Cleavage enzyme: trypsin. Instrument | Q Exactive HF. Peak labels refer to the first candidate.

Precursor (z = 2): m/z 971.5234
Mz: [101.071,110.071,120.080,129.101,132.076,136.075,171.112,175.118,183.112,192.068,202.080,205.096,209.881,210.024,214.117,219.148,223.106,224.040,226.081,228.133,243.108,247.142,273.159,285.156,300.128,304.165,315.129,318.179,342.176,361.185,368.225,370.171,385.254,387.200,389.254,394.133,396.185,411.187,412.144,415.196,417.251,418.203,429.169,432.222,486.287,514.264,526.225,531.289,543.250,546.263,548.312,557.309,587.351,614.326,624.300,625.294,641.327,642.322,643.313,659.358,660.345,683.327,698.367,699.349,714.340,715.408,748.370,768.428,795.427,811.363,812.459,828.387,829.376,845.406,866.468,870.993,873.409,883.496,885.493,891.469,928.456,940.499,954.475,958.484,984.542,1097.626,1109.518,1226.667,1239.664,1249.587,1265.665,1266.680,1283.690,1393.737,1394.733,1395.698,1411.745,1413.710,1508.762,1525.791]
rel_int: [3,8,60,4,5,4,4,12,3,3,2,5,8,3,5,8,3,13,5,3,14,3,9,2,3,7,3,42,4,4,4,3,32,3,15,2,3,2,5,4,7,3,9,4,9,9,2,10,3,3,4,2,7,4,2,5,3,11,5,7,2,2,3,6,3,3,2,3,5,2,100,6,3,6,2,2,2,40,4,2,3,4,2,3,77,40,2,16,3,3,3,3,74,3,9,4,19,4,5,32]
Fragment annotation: y1 +R = 175.118, y3 +PI = 385.254, y5 +TT = 587.351, y6 +Q = 715.408, y7 +P = 812.459, y8 +A = 883.496, y9 +T = 984.542, y10 +I = 1097.626, y11 +E = 1226.667, y12 +G = 1283.690, y13 +Q = 1411.745, y14 +N = 1525.791, b2 +LG = 171.112, b3 +F = 318.179, b4 +V = 417.251, b5 +N = 531.289, b8 +QGE = 845.406, y3-NH3 = 368.225, y7-NH3 = 795.427, y8-NH3 = 866.468, y13-H2O = 1393.737, y13-NH3 = 1394.733, y14-NH3 = 1508.762, b5-NH3 = 514.264, b6-NH3 = 642.322, b7-NH3 = 699.349, b8-NH3 = 828.387, a4 = 389.254, int(GF) = 205.096, int(VN) = 214.117, int(FV-CO) = 219.148, int(NQ) = 243.108, int(FV) = 247.142, int(NQG) = 300.128, int(GFV) = 304.165, int(QGE) = 315.129, int(VNQ) = 342.176, int(FVN) = 361.185, int(NQGE) = 429.169, immonium Q = 101.071, immonium F = 120.080
Call: LGFVNQGEITAPQTTPIR (confidence 99%)
Formula: C86H140N24O27
Calculated mass: 1941.0320 Da
Error: +0.1 ppm
Explained intensity: 77%
Cleavages seen: 14 of 17
Stretches of unproven order: L1-G2, P16-I17